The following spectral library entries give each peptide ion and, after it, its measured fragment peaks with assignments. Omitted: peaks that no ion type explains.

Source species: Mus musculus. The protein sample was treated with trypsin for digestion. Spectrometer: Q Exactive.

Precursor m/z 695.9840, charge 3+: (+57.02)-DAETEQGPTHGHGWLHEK
[101.071,0.121] immonium Q
[102.055,0.171] immonium E
[110.072,0.544] immonium H
[129.102,0.113] y1-H2O+
[145.061,0.445] a1+
[147.113,0.055] y1+
[173.056,0.086] b1+
[203.102,0.041] internal ET-CO
[213.087,0.069] internal ET-H2O
[216.098,1.000] a2+
[231.097,0.077] internal ET
[239.114,0.044] internal TH
[244.093,0.364] b2+
[258.145,0.129] y2-H2O+
[267.108,0.107] internal HE
[276.155,0.083] y2+
[373.134,0.064] b3+
[413.214,0.196] y3+
[526.298,0.057] y4+
[678.331,0.078] y12++
[678.832,0.086] y12++ isotope
[733.849,0.077] y13-NH3++
[769.397,0.064] y6+
[797.876,0.051] y14-H2O++
[857.405,0.064] y15++
[906.456,0.044] y7+
[913.417,0.056] y16-NH3++
[963.476,0.129] y8+
[1100.535,0.048] y9+
[1355.655,0.040] y12+
Est. probability: 85%